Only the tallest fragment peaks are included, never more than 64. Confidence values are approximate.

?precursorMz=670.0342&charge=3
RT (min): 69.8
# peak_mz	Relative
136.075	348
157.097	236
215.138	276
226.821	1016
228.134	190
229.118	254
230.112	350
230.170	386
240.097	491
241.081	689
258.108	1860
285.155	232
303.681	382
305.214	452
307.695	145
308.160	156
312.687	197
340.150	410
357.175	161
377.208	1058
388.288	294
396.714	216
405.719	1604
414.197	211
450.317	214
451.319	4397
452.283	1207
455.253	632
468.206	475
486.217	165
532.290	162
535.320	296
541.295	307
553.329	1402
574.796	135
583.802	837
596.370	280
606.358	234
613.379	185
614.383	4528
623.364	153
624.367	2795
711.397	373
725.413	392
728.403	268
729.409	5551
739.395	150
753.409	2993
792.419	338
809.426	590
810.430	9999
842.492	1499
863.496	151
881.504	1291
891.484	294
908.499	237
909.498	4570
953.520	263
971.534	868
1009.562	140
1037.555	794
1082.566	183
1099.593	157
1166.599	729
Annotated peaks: 451.319 (y1) | 614.383 (y2) | 307.695 (y2^2) | 729.409 (y3) | 842.492 (y4) | 971.534 (y5) | 1099.593 (y6) | 452.283 (b1) | 553.329 (b2) | 624.367 (b3) | 753.409 (b4) | 810.430 (b5) | 909.498 (b6) | 1037.555 (b7) | 1166.599 (b8) | 711.397 (y3-18) | 953.520 (y5-18) | 1082.566 (y6-17) | 541.295 (y6-18^2) | 535.320 (b2-18) | 606.358 (b3-18) | 792.419 (b5-18) | 891.484 (b6-18) | 596.370 (a3) | 725.413 (a4) | 881.504 (a6) | 1009.562 (a7) | 157.097 (int GV) | 228.134 (int VQ) | 229.118 (int ID) | 230.112 (int QE-28) | 240.097 (int QE-18) | 258.108 (int QE) | 285.155 (int GVQ) | 357.175 (int VQE) | 414.197 (int EGVQ) | 486.217 (int QEID) | 136.075 (Y immonium) | 305.214 (intact tag)
Peptide call: (tmtpro)-FTAEGVQEIDYK(tmtpro)
Estimated confidence: confident, 99%
Elemental formula: C79[13C]14H144N16[15N]4O28
Theoretical neutral mass: 2007.0810 Da
Precursor mass error: -0.1 ppm
Explained intensity: 82%
Cleavages seen: 11 of 11
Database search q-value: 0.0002
Order not fixed by the main ion series: none

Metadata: The digest was prepared with trypsin. Acquisition was done on Orbitrap Fusion Lumos.